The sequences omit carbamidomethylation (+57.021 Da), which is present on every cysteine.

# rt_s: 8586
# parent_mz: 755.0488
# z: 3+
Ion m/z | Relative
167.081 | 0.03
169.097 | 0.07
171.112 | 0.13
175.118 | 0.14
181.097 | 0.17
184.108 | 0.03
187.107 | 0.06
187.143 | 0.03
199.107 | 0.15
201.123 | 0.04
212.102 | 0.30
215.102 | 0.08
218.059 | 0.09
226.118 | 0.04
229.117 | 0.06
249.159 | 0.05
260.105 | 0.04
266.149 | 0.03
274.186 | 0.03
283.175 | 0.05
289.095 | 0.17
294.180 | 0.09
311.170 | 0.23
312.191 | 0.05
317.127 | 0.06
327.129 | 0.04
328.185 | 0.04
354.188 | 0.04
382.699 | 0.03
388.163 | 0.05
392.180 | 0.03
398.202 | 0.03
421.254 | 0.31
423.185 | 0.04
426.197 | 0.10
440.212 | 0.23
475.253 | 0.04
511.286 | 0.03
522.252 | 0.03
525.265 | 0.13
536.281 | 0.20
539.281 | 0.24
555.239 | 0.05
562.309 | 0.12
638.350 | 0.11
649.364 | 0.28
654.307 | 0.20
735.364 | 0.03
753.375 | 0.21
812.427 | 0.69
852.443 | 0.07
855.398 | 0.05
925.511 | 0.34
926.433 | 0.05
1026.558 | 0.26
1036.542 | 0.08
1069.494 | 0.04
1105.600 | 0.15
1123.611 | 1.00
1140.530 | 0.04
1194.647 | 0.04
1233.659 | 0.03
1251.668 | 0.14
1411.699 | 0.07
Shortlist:
1. VDPNVEVVCGAPTIYLDFVR (almost certain)
Elemental formula: C102H159N25O31S | Share of listed intensity explained: 92% | Backbone bonds with an ion: 17 of 19 | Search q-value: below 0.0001 | Species: Dicentrarchus labrax | Observed mass: 2262.125 Da | Order not fixed by the main ion series: V1-D2, P3-N4
Fragment ions: 1123.611 (y9), 812.427 (y6), 925.511 (y7), 421.254 (y3), 212.102 (internal-PN), 649.364 (y5), 1026.558 (y8), 539.281 (internal-PNVEV), 440.212 (internal-PNVE), 311.170 (internal-PNV), 753.375 (b7), 654.307 (b6), 536.281 (y4), 181.097 (internal-PT-H2O), 289.095 (internal-CGA), 199.107 (internal-PT), 1105.600 (y9-H2O), 1251.668 (y11), 175.118 (y1), 525.265 (b5), 171.112 (internal-PT-CO), 562.309 (y9 2+), 638.350 (internal-PNVEVV), 426.197 (b4), 294.180 (internal-PTI-H2O), 218.059 (internal-CG), 215.102 (b2), 1411.699 (y12), 852.443 (b8), 169.097 (internal-AP), 317.127 (internal-VCG), 229.117 (internal-VE), 187.107 (a2), 388.163 (internal-VCGA), 312.191 (internal-PTI), 226.118 (internal-GAP), 1140.530 (b11), 327.129 (internal-DPN), 260.105 (internal-VC), 201.123 (internal-VE-CO), 475.253 (internal-PTIY), 1069.494 (b10), 1194.647 (y10), 328.185 (internal-VEV), 274.186 (y2), 392.180 (internal-YLD), 184.108 (internal-PN-CO), 735.364 (b7-H2O), 398.202 (y6-NH3 2+), 1233.659 (y11-H2O)

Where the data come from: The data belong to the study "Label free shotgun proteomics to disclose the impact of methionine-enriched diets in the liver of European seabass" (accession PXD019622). In terms of species, the sample is from Dicentrarchus labrax. The sample: material: liver; time: 85 days of feeding. Enzyme used for proteolysis: trypsin. The spectra were recorded on Q Exactive.